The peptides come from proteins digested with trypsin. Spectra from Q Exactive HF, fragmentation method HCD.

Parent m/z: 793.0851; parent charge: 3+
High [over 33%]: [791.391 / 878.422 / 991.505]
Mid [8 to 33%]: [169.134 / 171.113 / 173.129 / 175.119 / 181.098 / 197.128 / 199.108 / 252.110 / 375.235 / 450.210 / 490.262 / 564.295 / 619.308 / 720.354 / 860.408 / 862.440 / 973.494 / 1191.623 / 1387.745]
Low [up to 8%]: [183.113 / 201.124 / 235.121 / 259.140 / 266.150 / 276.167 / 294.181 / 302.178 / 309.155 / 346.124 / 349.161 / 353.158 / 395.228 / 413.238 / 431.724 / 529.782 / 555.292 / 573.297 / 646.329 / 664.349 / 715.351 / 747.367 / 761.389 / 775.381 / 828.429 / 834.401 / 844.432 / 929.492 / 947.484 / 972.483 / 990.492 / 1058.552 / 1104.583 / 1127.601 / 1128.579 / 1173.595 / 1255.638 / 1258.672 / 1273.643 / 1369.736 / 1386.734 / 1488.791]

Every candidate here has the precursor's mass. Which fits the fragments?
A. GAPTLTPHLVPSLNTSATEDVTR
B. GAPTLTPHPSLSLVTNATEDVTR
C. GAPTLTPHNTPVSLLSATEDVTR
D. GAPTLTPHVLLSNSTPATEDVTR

Choice C (GAPTLTPHNTPVSLLSATEDVTR).

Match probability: 0.99
Annotated peaks: y8+ (878.422), y9+ (991.505), y7+ (791.391), y6+ (720.354), y3+ (375.235), y11+ (1191.623), y1+ (175.119), y4+ (490.262), y13+ (1387.745), y5+ (619.308), internal-TPHN (450.210), internal-PT (199.108), internal-PT-CO (171.113), internal-PT-H2O (181.098), internal-PV-CO (169.134), y8-H2O+ (860.408), y9-H2O+ (973.494), internal-HN (252.110), internal-PV (197.128), internal-SL-CO (173.129), internal-PH (235.121), b13-H2O+ (1255.638), y10+ (1104.583), internal-SL (201.124), b10+ (990.492), internal-PHN (349.161), internal-PHNTPV (646.329), b13+ (1273.643), internal-PTLT (413.238), b14+ (1386.734), internal-HNT (353.158), y2+ (276.167), b4-H2O+ (309.155), internal-TED (346.124), internal-SL-H2O (183.113), y2-NH3+ (259.140), y14+ (1488.791), b10-H2O+ (972.483)